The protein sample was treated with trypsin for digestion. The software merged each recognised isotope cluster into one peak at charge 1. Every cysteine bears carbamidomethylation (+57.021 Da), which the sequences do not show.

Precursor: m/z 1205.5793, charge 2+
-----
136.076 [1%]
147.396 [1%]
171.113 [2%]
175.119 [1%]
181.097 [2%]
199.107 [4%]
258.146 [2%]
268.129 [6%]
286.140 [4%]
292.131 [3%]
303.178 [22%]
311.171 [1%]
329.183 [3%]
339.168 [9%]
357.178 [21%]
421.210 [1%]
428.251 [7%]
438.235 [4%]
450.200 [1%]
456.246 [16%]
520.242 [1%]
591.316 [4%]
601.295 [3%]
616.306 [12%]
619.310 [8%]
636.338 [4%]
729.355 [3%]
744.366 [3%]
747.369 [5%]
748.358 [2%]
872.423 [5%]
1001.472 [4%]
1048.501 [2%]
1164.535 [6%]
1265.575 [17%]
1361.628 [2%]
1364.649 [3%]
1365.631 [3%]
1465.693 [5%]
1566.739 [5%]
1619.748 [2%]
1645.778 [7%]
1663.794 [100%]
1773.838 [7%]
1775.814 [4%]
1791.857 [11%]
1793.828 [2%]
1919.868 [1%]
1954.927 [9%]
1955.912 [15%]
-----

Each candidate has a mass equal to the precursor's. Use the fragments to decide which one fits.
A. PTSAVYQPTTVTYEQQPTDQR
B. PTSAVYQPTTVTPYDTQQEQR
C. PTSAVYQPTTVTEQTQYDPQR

The answer is A. Matched b and y fragment ions: 20 for A, 16 for B and 16 for C.

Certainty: 99%
Marked peaks: Imm-Y (136.076); a2 (171.113); y1 (175.119); b2-H2O (181.097); b2 (199.107); a3 (258.146); b3-H2O (268.129); b3 (286.140); int(YQ) (292.131); y2 (303.178); a4 (329.183); b4-H2O (339.168); b4 (357.178); int(SAVY) (421.210); a5 (428.251); b5-H2O (438.235); b5 (456.246); a6 (591.316); b6-H2O (601.295); y5 (616.306); b6 (619.310); b7-H2O (729.355); y6 (744.366); b7 (747.369); y7 (872.423); y8 (1001.472); y9 (1164.535); y10 (1265.575); y11 (1364.649); y12 (1465.693); y13 (1566.739); y14-H2O (1645.778); y14 (1663.794); y15-H2O (1773.838); y15 (1791.857); y16 (1954.927)